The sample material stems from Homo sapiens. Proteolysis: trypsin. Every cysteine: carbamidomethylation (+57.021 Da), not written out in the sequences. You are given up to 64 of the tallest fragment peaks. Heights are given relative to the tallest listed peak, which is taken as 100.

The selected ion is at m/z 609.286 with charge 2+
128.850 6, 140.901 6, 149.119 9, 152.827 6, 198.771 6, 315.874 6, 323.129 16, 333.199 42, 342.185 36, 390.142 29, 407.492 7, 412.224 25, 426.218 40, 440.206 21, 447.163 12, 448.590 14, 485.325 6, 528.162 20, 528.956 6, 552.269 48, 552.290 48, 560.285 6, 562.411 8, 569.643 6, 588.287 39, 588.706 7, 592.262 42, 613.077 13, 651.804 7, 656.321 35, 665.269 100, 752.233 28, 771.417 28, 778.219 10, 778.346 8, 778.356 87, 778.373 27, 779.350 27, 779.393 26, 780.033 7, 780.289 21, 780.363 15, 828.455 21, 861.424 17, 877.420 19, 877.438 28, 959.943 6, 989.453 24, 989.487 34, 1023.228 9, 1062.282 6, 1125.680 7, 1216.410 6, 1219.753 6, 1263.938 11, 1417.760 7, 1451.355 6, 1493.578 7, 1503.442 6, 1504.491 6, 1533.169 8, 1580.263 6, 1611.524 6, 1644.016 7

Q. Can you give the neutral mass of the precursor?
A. 1216.557 Da, found by subtracting 1.00728 from the m/z and multiplying the difference by 2.

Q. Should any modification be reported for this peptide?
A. Yes, the peptide is modified: phosphorylation on Y9.

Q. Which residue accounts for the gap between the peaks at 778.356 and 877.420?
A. Gap 99.064: valine (V), residue mass 99.068.

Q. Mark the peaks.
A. {"y2": 390.142, "y3": 447.163, "y5": 665.269, "y6": 778.356, "y7": 877.420}

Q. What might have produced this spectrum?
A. DPQVLFAGY[Phospho]K
Probability correct: 0.99